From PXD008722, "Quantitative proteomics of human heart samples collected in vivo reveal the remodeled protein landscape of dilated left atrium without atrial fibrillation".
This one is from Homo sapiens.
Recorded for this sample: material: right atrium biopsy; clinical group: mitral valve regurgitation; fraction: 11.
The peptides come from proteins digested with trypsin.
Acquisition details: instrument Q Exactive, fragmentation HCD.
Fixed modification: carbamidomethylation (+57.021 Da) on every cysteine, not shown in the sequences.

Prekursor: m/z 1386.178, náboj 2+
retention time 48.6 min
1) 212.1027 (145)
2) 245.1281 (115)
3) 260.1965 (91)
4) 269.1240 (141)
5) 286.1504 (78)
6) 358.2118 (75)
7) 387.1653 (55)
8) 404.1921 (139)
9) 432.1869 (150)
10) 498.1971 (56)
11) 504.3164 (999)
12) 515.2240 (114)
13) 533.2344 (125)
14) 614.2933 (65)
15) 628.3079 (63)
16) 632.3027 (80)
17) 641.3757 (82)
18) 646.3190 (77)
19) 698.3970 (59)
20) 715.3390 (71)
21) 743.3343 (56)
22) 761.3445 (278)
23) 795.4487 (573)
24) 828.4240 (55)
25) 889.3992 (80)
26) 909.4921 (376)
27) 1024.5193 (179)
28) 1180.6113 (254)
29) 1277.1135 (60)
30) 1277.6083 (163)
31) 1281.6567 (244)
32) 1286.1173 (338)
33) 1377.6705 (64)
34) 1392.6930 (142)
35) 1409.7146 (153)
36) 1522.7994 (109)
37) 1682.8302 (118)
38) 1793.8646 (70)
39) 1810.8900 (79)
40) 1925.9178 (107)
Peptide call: VTPNGYTLDQCIQTGVDNPGHPFIK (confidence 99%)
Modifications: only the fixed ones; Molecular formula: C122H187N33O39S; Theoretical neutral mass: 2770.3385 Da; Explained intensity: 85%; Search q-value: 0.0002; From protein: Creatine kinase S-type, mitochondrial (CKMT2, P17540); Protein's organism: Homo sapiens; Neutral mass: 2770.341 Da
Peak annotations: 212.1027 (internal PN), 245.1281 (internal PF), 260.1965 (y2), 269.1240 (internal PNG), 358.2118 (internal PFI), 432.1869 (internal PNGY), 504.3164 (y4), 533.2344 (internal PNGYT), 614.2933 (b6-H2O), 632.3027 (b6), 641.3757 (y5), 646.3190 (internal PNGYTL), 698.3970 (y6), 715.3390 (b7-H2O), 795.4487 (y7), 828.4240 (b8-H2O), 909.4921 (y8), 1024.5193 (y9), 1180.6113 (y11), 1277.1135 (y23-H2O 2+), 1277.6083 (y23-NH3 2+), 1281.6567 (y12), 1286.1173 (y23 2+), 1377.6705 (p-NH3 2+), 1392.6930 (y13-NH3), 1409.7146 (y13), 1522.7994 (y14), 1682.8302 (y15), 1793.8646 (y16-NH3), 1810.8900 (y16), 1925.9178 (y17)